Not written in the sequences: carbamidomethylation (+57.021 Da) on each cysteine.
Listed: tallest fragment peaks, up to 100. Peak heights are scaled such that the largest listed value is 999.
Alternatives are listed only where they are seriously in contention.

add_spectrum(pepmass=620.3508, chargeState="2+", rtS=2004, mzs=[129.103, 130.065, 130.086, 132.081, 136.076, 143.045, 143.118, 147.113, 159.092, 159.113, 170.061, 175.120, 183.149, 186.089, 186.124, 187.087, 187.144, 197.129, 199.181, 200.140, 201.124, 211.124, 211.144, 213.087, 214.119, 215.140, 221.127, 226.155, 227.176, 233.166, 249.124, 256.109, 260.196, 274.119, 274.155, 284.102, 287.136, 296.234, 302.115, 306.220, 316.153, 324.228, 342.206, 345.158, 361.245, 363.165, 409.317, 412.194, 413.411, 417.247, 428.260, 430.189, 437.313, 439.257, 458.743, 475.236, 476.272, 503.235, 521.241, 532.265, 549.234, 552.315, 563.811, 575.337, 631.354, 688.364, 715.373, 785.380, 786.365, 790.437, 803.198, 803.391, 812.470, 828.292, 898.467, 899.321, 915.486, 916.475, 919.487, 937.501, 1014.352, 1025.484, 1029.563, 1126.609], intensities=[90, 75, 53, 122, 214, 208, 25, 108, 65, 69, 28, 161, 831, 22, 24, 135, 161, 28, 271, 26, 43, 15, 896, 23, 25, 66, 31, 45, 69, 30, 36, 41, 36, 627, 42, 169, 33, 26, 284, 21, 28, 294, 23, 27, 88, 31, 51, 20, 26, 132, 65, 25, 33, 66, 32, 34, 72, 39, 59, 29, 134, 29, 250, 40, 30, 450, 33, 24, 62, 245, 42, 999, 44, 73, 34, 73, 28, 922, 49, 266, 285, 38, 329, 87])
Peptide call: LPIIN(deam)GVDLER (confidence 0.99)
Modifications: deamidation on N5
Mass error: -0.0 ppm
Intensity explained: 55%
Backbone bonds with an ion: 7 of 10
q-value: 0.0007
Measured neutral mass: 1238.687 Da
Annotated peaks:
- y(1), 175.120
- a(2), 183.149
- int II-28, 199.181
- b(2), 211.144
- int II, 227.176
- y(2)-17, 287.136
- a(3), 296.234
- b(3)-18, 306.220
- b(3), 324.228
- a(4), 409.317
- y(3), 417.247
- b(4), 437.313
- int PIIN(deam), 439.257
- y(8)(2+), 458.743
- y(10)(2+), 563.811
- y(6), 688.364
- y(7)-18, 785.380
- y(7)-17, 786.365
- y(7), 803.391
- y(8)-18, 898.467
- y(8), 916.475
- y(9), 1029.563
- y(10), 1126.609

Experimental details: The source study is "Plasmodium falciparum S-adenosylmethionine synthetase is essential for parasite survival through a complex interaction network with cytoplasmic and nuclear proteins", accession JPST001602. The study characterises S-adenosylmethionine synthetase (PfSAMS) of Plasmodium falciparum with a conditional knockdown and proximity-dependent biotin identification (BioID). Parasite lines expressing PfSAMS fused to GFP-BirA were biotin-labelled, and biotinylated proteins from schizonts or gametocytes were enriched on streptavidin and compared with controls to define the PfSAMS interaction network. Biotin labelling (50 µM); streptavidin bead enrichment; SP3 tryptic digestion; nanoLC on HSS-T3 C18 with a 40-min gradient; Orbitrap Exploris 480 positive-mode DDA Top10; label-free quantification in MaxQuant; three technical replicates. The sample: organism: Plasmodium falciparum; strain: NF54; extract: streptavidin pull-down of biotinylated proteins; method: nanoLC-MS/MS Orbitrap Exploris 480 DDA positive mode. Proteins were subjected to digestion with trypsin. The experiment used HCD for fragmentation.